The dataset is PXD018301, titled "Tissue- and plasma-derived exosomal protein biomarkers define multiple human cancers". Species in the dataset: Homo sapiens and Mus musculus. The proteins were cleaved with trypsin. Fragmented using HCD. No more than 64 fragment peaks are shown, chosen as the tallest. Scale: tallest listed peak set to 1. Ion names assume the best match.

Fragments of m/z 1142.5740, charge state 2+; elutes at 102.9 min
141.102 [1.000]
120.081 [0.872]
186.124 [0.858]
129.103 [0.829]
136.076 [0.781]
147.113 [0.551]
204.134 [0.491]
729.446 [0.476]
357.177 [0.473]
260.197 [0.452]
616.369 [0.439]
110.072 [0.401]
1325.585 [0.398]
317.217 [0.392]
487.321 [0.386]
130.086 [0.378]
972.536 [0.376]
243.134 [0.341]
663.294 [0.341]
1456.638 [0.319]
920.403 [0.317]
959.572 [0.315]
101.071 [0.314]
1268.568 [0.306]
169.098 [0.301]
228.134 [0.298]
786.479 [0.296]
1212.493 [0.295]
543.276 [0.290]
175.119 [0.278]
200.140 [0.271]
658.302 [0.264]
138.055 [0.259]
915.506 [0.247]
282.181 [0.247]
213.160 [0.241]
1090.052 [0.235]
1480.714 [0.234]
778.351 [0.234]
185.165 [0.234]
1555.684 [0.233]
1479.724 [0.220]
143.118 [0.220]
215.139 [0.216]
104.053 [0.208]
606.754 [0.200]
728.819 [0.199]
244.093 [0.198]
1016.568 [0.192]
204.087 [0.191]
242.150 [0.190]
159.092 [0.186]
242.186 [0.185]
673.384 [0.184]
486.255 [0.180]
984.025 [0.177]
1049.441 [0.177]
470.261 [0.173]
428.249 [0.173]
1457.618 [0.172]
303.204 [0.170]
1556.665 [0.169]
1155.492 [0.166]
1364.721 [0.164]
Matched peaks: 147.113 is y1 +K | 260.197 is y2 +I | 487.321 is y4 +NI | 616.369 is y5 +E | 729.446 is y6 +I | 959.572 is y8 +MV | 428.249 is b3 +K[Carbamidomethyl]LE | 543.276 is b4 +D | 658.302 is b5 +D | 920.403 is b7 +FD | 1049.441 is b8 +E | 1212.493 is b9 +Y | 606.754 is b9 2+ | 1325.585 is b10 +I | 663.294 is b10 2+ | 1456.638 is b11 +M | 728.819 is b11 2+ | 1555.684 is b12 +V | 778.351 is b12 2+ | 129.103 is y1-H2O | 130.086 is y1-NH3 | 242.186 is y2-H2O | 282.181 is b2-NH3 | 185.165 is internal VI-CO | 200.140 is internal NI-CO | 213.160 is internal VI | 215.139 is internal LE-CO | 228.134 is internal NI | 243.134 is internal LE | 244.093 is internal EN | 357.177 is internal IEN | 470.261 is internal IENI | 104.053 is M immonium | 120.081 is F immonium | 136.076 is Y immonium
Peptide call: K[Carbamidomethyl]LEDDFDEYIMVIENIIK - 65% or KLE[Carbamidomethyl]DDFDEYIMVIENIIK - 5% or none of these - 30%